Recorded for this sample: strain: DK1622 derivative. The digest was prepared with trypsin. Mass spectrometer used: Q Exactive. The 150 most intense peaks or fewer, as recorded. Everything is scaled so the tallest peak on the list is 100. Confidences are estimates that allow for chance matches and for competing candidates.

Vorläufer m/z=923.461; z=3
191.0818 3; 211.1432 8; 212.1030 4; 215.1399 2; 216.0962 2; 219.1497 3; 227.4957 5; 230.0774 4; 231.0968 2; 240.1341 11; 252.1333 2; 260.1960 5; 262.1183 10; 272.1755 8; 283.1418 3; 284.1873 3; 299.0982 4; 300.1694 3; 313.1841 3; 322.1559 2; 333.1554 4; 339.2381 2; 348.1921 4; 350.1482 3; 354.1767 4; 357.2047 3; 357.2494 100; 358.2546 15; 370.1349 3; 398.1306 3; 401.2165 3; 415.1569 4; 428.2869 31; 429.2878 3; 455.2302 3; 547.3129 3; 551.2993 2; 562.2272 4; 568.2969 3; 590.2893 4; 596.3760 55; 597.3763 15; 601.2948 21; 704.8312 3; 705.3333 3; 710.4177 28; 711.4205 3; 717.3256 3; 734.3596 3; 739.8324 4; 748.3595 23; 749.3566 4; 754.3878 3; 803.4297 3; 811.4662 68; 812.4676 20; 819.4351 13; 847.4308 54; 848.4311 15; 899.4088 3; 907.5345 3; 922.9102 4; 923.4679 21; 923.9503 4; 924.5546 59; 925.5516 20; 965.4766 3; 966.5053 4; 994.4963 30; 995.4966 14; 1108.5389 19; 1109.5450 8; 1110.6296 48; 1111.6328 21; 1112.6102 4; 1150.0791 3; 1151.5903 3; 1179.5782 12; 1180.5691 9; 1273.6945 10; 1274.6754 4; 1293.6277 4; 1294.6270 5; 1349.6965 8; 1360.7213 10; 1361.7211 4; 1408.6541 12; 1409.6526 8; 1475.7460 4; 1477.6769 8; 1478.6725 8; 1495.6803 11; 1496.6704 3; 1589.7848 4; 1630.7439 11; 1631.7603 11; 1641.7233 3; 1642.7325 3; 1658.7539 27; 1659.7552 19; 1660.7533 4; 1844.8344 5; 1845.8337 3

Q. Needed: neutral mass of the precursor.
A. 2767.361 Da [(m/z − 1.00728) × 3].

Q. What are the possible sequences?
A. LDRTDFVFNANDSYWLTNPAAPLK, probability 0.99

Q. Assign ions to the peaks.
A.
211.1432,int. PL
212.1030,int. NP
215.1399,int. LT
216.0962,int. TN
230.0774,int. ND
240.1341,int. PAA
260.1960,y2+
262.1183,int. FN
272.1755,int. WL-CO
283.1418,int. NPA
300.1694,int. WL
322.1559,int. YW-CO
333.1554,int. FNA
339.2381,y3-H2O+
350.1482,int. YW
354.1767,int. NPAA
357.2494,y3+
358.2546,y3+ iso1
401.2165,int. WLT
415.1569,int. NAND
428.2869,y4+
429.2878,y4+ iso1
547.3129,y10-NH3++
590.2893,b10++
596.3760,y6+
597.3763,y6+ iso1
601.2948,b5+
704.8312,b12++
705.3333,b12++ iso1
710.4177,y7+
711.4205,y7+ iso1
739.8324,b13-NH3++
748.3595,b6+
749.3566,b6+ iso1
811.4662,y8+
812.4676,y8+ iso1
819.4351,a7+
847.4308,b7+
848.4311,b7+ iso1
907.5345,y9-NH3+
966.5053,a8+
994.4963,b8+
995.4966,b8+ iso1
1108.5389,b9+
1109.5450,b9+ iso1
1110.6296,y10+
1111.6328,y10+ iso1
1151.5903,a10+
1179.5782,b10+
1273.6945,y11+
1293.6277,b11+
1294.6270,b11+ iso1
1360.7213,y12+
1361.7211,y12+ iso1
1408.6541,b12+
1409.6526,b12+ iso1
1475.7460,y13+
1477.6769,b13-H2O+
1478.6725,b13-H2O+ iso1
1495.6803,b13+
1589.7848,y14+
1630.7439,a14+
1631.7603,a14+ iso1
1641.7233,b14-NH3+
1642.7325,b14-NH3+ iso1
1658.7539,b14+
1659.7552,b14+ iso1
1660.7533,b14+ iso2
1844.8344,b15+
1845.8337,b15+ iso1

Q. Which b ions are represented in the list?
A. b5, b6, b7, b8, b9, b10, b11, b12, b13, b14 and b15.

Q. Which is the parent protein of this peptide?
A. Penicillin acylase family protein (MXAN_2906, Q1D8A6), residues 491 to 514.